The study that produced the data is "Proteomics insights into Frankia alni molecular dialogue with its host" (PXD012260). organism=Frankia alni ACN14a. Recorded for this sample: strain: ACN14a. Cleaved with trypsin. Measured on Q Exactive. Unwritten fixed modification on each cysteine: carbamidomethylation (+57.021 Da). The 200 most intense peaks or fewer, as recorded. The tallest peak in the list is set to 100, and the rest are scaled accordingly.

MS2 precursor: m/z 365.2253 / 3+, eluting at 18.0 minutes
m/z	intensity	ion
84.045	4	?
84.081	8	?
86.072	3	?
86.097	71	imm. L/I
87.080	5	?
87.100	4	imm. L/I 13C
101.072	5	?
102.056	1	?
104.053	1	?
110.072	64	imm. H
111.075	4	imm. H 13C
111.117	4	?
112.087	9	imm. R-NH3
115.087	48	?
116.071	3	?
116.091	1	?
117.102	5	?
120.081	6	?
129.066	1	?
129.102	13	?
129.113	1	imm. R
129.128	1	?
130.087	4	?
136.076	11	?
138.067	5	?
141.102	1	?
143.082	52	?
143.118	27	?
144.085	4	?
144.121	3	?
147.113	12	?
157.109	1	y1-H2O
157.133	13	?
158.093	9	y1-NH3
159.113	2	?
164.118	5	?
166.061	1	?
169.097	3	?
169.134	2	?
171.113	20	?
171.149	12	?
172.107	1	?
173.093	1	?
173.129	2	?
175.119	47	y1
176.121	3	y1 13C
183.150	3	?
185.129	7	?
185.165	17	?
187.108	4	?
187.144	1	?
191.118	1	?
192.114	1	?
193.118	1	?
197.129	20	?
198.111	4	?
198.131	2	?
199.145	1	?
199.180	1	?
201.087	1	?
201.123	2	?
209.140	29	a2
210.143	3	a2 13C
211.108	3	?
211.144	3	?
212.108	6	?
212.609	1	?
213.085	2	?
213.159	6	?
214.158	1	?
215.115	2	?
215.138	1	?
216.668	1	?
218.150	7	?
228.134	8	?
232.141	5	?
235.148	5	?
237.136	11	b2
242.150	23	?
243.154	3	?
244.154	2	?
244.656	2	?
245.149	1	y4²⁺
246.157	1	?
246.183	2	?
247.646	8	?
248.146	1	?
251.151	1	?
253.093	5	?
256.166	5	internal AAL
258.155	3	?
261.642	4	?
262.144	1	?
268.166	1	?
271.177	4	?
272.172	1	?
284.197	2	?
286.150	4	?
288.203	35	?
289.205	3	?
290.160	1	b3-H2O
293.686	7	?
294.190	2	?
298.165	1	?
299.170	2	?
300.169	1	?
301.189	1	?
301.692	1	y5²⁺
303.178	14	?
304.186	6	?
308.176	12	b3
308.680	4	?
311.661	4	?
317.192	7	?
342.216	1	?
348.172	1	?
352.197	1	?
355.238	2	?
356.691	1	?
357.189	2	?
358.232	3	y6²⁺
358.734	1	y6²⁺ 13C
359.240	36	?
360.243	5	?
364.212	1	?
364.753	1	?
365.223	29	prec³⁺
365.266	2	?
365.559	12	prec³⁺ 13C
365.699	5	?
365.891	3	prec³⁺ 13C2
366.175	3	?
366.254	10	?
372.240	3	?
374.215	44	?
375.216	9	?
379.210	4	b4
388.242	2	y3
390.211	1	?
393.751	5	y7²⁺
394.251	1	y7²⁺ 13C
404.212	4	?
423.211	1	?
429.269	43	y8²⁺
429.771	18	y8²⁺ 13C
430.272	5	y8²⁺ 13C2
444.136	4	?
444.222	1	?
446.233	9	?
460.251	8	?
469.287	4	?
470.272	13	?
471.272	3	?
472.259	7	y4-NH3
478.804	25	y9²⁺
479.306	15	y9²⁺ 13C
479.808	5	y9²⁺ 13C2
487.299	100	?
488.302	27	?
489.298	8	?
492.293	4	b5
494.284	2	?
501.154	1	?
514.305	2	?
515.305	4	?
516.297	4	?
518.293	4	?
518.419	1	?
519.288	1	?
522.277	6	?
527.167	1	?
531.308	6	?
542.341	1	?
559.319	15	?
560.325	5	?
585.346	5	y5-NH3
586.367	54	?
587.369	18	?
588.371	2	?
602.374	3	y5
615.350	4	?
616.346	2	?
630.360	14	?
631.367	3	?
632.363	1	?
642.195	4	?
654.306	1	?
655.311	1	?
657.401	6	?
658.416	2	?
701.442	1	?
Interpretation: HVAALLTGRR, confident
Modified residues: none | Formula: C47H84N18O12 | Calculated monoisotopic mass: 1092.6516 Da | Precursor mass error: +2.2 ppm | Intensity explained: 31% | Bonds covered: 8 of 9 | Protein's organism: Frankia alni | Observed mass: 1092.654 Da
Likely interfering peptide: AAVLAAGR, charge 2, m/z 364.72; its peaks: b2 143.082, y2 232.141, b3 242.150, y3 303.178, y4 374.215, y5 487.299, y6 586.367, y7 657.401